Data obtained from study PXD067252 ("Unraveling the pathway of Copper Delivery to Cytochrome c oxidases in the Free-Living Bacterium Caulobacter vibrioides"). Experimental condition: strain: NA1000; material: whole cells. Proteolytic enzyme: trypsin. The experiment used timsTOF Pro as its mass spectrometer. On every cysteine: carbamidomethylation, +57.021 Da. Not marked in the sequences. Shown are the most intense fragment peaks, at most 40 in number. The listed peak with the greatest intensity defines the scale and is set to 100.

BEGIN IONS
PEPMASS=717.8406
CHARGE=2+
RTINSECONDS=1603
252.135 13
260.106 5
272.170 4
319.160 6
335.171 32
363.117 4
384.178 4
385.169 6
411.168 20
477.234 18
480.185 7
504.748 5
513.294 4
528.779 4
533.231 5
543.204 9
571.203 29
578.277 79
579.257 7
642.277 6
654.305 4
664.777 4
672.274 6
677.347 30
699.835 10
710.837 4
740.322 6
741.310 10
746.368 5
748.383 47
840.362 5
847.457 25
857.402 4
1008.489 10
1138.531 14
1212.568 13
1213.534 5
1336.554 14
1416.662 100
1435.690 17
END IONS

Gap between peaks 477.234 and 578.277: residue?
The gap is 101.043, which matches threonine (T), residue mass 101.048.

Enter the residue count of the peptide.
The peptide is 14 residues long.

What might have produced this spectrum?
QPAMCVAVTGTN(deam)GK
Match confidence: 95%
Also possible: -

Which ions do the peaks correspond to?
{"260.106": "int. CV", "319.160": "y3", "363.117": "int. AMC", "411.168": "b4-NH3", "477.234": "y5", "571.203": "b5-NH3", "578.277": "y6", "677.347": "y7", "740.322": "b7-H2O", "741.310": "b7-NH3", "748.383": "y8", "840.362": "b8-NH3", "847.457": "y9", "857.402": "b8", "1138.531": "y11", "1213.534": "b12-H2O"}